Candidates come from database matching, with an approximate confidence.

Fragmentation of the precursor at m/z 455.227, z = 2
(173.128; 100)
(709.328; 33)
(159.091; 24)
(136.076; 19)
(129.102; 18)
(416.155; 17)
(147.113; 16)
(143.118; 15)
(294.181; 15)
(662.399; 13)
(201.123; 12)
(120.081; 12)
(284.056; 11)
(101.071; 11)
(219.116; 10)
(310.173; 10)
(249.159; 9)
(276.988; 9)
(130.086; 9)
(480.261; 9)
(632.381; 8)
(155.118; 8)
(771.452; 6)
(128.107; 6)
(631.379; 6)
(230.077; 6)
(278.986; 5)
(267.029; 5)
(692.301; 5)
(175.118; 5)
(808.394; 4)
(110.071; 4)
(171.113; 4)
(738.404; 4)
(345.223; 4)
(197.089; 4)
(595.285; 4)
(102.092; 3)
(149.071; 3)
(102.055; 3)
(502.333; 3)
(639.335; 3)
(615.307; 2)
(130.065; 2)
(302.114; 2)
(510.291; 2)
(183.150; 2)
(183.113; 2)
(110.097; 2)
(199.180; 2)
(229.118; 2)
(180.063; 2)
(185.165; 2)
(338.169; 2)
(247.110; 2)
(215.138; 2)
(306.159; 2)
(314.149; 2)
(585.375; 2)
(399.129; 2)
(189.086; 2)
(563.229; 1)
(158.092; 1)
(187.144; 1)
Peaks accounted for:
immonium F	120.081
y1-H2O+	129.102
y1-NH3+	130.086
y1+	147.113
immonium W	159.091
a2+	173.128
b2-H2O+	183.113
b2+	201.123
internal-ND	230.077
y2+	294.181
internal-DW	302.114
internal-NDW	416.155
y3+	480.261
y4+	595.285
y5-NH3+	692.301
y5+	709.328
y6+	808.394
Rank 1: TVNDWFK
Estimated confidence: 99%
Mods: none; Molecular formula: C43H60N10O12; Share of listed intensity explained: 56%; Protein: Pigment epithelium-derived factor precursor (serpinf1, Q66I20); Protein positions: 168-174; Taxon: Danio rerio; Observed mass: 908.439 Da

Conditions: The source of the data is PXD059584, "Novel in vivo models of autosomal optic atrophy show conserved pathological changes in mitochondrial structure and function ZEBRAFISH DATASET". The sample originates from Danio rerio. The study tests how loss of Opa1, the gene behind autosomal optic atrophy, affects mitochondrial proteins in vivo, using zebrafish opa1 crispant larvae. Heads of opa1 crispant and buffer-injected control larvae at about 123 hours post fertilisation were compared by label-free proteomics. Conditions of this sample: material: larval heads. Protein cleavage by trypsin. Spectrometer: Q Exactive. Fragment peaks have been charge-reduced to 1+ wherever their charge could be determined.